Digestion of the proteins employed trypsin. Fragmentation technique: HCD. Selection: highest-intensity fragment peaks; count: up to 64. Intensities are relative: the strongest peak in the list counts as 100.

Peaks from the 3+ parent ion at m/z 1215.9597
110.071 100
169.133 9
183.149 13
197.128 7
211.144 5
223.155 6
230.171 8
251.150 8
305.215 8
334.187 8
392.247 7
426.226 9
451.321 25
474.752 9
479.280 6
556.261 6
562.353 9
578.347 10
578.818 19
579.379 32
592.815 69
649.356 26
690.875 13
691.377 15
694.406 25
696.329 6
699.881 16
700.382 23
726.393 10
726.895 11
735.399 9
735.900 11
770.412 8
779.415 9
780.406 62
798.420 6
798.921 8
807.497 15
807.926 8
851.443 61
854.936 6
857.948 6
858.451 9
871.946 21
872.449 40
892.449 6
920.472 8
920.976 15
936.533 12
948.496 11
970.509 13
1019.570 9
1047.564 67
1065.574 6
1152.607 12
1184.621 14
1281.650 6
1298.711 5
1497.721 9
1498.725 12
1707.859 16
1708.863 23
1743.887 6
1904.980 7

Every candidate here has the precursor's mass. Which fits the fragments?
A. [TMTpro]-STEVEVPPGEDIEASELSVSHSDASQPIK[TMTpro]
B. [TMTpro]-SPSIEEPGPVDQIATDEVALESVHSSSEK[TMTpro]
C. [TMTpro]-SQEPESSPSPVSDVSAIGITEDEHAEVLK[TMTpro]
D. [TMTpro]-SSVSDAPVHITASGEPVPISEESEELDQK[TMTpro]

D, i.e. [TMTpro]-SSVSDAPVHITASGEPVPISEESEELDQK[TMTpro]. Totals of matched b and y ions: 3 for A, 2 for B, 4 for C and 24 for D.

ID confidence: confident
Peaks accounted for: Imm-H (110.07) | internal PV-CO (169.13) | internal PI-CO (183.15) | internal PV (197.13) | internal PI (211.14) | internal HI-CO (223.16) | internal HI (251.15) | intact tag (305.22) | internal PVH (334.19) | b1 (392.25) | y1 (451.32) | b2 (479.28) | internal PISEE (556.26) | y2-NH3 (562.35) | b3 (578.35) | y2 (579.38) | b9^2+ (592.82) | b10^2+ (649.36) | b11-H2O^2+ (690.88) | b11-H2O^2+ 13C (691.38) | y3 (694.41) | b11^2+ (699.88) | b11^2+ 13C (700.38) | b12-H2O^2+ (726.39) | b12-H2O^2+ 13C (726.90) | b12^2+ (735.40) | b12^2+ 13C (735.90) | b5 (780.41) | b14-H2O^2+ (798.42) | b14-H2O^2+ 13C (798.92) | y4 (807.50) | b6 (851.44) | b15^2+ (871.95) | b15^2+ 13C (872.45) | b16^2+ (920.47) | b16^2+ 13C (920.98) | y5 (936.53) | b7 (948.50) | a8 (1019.57) | b8 (1047.56) | y6 (1065.57) | y7 (1152.61) | b9 (1184.62) | y8 (1281.65) | y10 (1497.72) | y10 13C (1498.73) | y12 (1707.86) | y12 13C (1708.86)